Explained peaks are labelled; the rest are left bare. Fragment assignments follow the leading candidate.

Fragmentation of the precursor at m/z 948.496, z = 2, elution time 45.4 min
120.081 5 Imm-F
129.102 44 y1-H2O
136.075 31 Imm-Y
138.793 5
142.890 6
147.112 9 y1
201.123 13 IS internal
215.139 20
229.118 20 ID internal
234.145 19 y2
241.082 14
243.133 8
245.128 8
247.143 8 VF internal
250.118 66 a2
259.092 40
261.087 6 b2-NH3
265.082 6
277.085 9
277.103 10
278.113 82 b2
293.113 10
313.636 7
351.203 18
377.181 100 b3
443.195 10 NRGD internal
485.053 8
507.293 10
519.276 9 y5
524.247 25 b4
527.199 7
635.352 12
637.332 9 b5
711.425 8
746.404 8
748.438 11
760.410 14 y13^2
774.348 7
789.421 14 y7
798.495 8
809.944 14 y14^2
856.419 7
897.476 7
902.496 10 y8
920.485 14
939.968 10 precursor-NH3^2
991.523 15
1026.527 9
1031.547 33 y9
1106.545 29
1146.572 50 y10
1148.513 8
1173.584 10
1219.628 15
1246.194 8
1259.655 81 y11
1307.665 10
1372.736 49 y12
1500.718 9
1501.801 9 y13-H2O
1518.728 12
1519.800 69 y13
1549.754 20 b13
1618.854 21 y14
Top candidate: NYVFIIDEINRGDISK
Confidence: 0.99
Not ruled out: -
Modified residues: none; Molecular formula: C85H134N22O27; Share of listed intensity explained: 69%; Bonds covered: 12 of 15; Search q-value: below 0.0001; Order not fixed by the main ion series: N1-Y2, N10-R11, G12-D13
Apparently also in the isolation window: EIAM(+15.99)ESIDAGDIGAGVGFK, charge 2, m/z 948.45; its peaks: b2 243.13, y3 351.20, y5 507.29, y7 635.35, y8 748.44, y10 920.49, y11 991.52, y12 1106.55, y13 1219.63

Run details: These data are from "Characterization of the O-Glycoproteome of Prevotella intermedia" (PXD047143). The sample was taken from Prevotella intermedia ATCC 25611 = DSM 20706. Sample conditions: strain: ATCC 25611. The sample was digested using trypsin. Instrument | Orbitrap Fusion Lumos.